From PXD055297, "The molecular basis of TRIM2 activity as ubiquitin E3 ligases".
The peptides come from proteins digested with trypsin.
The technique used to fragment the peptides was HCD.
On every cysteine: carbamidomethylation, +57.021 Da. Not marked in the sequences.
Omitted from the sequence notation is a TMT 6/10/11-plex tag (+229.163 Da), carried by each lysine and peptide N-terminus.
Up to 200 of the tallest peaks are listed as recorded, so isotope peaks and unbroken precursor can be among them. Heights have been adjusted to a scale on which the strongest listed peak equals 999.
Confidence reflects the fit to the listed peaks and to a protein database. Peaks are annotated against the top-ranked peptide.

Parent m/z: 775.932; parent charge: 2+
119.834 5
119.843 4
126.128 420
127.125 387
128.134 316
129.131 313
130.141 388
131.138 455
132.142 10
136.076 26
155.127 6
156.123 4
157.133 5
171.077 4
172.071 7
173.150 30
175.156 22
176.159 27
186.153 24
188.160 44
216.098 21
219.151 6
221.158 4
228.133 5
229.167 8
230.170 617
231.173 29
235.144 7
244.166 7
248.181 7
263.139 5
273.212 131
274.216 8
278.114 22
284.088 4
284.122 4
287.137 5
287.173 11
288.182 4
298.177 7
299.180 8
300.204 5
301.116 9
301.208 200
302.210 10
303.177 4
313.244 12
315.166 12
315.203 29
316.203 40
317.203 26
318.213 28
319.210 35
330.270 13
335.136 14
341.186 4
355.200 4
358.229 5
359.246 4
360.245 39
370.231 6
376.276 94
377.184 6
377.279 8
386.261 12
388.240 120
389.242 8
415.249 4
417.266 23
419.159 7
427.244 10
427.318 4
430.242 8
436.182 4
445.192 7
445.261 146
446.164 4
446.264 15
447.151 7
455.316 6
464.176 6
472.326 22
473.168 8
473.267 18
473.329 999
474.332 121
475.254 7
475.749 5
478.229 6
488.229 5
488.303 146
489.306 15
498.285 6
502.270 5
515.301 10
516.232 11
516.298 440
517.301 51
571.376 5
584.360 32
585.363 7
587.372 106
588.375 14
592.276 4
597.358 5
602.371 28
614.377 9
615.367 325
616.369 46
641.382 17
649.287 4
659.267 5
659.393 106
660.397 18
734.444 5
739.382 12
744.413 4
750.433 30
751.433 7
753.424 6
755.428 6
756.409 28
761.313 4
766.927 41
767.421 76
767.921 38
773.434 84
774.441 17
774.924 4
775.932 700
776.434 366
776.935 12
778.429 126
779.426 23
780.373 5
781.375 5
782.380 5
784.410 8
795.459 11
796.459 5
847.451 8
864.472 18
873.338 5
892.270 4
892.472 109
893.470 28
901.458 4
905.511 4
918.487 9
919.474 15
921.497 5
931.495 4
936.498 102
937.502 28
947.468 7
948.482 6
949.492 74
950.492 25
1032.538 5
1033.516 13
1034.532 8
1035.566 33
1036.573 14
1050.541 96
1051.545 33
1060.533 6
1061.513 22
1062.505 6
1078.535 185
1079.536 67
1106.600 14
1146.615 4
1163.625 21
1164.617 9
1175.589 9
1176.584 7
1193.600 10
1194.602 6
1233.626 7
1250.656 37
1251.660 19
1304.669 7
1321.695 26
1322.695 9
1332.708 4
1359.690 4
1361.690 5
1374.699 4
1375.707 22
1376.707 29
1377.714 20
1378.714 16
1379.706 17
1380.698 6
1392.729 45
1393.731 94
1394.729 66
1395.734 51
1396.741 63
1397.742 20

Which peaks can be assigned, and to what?
376.276 is y_1, 473.329 is y_2, 602.371 is y_3, 659.393 is y_4, 773.434 is y_5, 936.498 is y_6, 1035.566 is y_7, 1106.600 is y_8, 1163.625 is y_9, 1250.656 is y_10, 301.208 is b_1, 388.240 is b_2, 445.261 is b_3, 516.298 is b_4, 615.367 is b_5, 778.429 is b_6, 892.472 is b_7, 949.492 is b_8, 1078.535 is b_9, 1175.589 is b_10, 359.246 is y_1-17, 455.316 is y_2-18, 584.360 is y_3-18, 641.382 is y_4-18, 755.428 is y_5-18, 756.409 is y_5-17, 918.487 is y_6-18, 919.474 is y_6-17, 1233.626 is y_10-17, 370.231 is b_2-18, 498.285 is b_4-18, 597.358 is b_5-18, 1060.533 is b_9-18, 1061.513 is b_9-17, 273.212 is a_1, 360.245 is a_2, 417.266 is a_3, 488.303 is a_4, 587.372 is a_5, 750.433 is a_6, 864.472 is a_7, 921.497 is a_8, 1050.541 is a_9, 766.927 is prec-18^2, 767.421 is prec-17^2, 775.932 is prec^2, 172.071 is internal NG, 216.098 is internal SGA, 228.133 is internal GAV, 235.144 is internal VY-28, 263.139 is internal VY, 278.114 is internal YN, 284.122 is internal GEP, 301.116 is internal NGE, 315.166 is internal SGAV, 335.136 is internal YNG, 377.184 is internal VYN, 464.176 is internal YNGE, 136.076 is imm. Y, 230.170 is tag ion, 126.128 is reporter, 127.125 is reporter, 128.134 is reporter, 129.131 is reporter, 130.141 is reporter, 131.138 is reporter, 132.142 is reporter M+1, 231.173 is tag ion M+1, 274.216 is a_1 M+1, 302.210 is b_1 M+1, 377.279 is y_1 M+1, 389.242 is b_2 M+1, 446.264 is b_3 M+1, 474.332 is y_2 M+1, 489.306 is a_4 M+1, 517.301 is b_4 M+1, 585.363 is y_3-18 M+1, 588.375 is a_5 M+1, 616.369 is b_5 M+1, 660.397 is y_4 M+1, 751.433 is a_6 M+1, 767.921 is prec-17^2 M+1, 774.441 is y_5 M+1, 776.434 is prec^2 M+1, 776.935 is prec^2 M+2, 779.426 is b_6 M+1, 893.470 is b_7 M+1, 937.502 is y_6 M+1, 950.492 is b_8 M+1, 1036.573 is y_7 M+1, 1051.545 is a_9 M+1, 1079.536 is b_9 M+1, 1176.584 is b_10 M+1, 1251.660 is y_10 M+1

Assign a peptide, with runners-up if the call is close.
{"ASGAVYNGEPK": 0.99}

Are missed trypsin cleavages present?
Zero.